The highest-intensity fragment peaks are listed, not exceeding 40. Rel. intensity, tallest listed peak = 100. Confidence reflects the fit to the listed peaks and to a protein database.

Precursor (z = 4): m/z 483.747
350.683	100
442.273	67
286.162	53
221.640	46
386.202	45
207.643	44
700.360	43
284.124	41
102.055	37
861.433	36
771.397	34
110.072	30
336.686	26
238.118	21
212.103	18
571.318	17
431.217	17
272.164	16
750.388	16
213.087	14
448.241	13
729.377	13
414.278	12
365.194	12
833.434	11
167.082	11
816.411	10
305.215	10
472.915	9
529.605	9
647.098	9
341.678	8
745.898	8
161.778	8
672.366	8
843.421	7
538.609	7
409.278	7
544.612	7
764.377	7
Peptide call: [TMTpro]-HEEAPGHRPTTNPNA, 0.70; or anything else, 0.30
Assigned peaks: 102.055: immonium E | 110.072: immonium H | 212.103: internal NP | 221.640: b1++ | 284.124: y3-NH3 | 286.162: b2++ | 305.215: whole tag | 341.678: b3-H2O++ | 350.683: b3++ | 386.202: b4++ | 414.278: a1 | 442.273: b1 | 448.241: internal PGHR | 472.915: b10+++ | 544.612: b12+++ | 571.318: b2 | 672.366: a3 | 700.360: b3 | 750.388: b11-H2O++ | 771.397: b4 | 816.411: b12++

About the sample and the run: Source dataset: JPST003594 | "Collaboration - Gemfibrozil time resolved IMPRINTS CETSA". Sample organism: Homo sapiens. Recorded for this sample: strain: PC3; fraction: 17. Protease used: trypsin. These are HCD spectra acquired on Q Exactive.